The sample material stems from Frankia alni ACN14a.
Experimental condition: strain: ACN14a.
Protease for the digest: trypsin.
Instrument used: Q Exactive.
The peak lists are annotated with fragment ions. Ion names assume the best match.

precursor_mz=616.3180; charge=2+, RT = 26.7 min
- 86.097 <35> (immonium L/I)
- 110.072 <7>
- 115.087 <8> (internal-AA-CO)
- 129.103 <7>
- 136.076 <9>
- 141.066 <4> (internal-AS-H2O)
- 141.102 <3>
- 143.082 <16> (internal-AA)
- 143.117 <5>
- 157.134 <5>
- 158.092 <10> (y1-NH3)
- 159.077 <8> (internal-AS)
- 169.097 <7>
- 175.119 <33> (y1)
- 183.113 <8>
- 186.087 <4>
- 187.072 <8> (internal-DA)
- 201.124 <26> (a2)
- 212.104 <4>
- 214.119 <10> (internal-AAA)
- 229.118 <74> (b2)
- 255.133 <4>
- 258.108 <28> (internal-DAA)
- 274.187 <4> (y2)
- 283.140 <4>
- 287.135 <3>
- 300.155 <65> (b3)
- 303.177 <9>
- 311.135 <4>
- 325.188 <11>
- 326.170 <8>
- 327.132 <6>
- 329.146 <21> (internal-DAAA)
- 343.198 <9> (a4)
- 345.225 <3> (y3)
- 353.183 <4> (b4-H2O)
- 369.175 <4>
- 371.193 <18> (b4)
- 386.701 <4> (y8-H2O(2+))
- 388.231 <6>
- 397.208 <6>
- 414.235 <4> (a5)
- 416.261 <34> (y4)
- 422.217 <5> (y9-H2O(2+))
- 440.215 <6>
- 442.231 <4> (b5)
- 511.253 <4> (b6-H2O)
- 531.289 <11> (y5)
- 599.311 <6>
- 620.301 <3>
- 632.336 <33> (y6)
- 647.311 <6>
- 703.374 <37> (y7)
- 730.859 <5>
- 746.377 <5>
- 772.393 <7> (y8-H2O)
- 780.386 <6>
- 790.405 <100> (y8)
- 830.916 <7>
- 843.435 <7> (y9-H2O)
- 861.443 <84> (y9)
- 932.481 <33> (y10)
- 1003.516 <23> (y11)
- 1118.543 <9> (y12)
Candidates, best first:
  LDAAASATDAAVR - near certain
PTMs: none
Calculated monoisotopic mass: 1230.6204 Da
Matched intensity: 82%
Bonds covered: 12 of 12
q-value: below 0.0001
Protein match: NADH dehydrogenase (FRAAL6227, Q0RCH4)
Position in protein: 149-161
Species: Frankia alni
Neutral mass: 1230.621 Da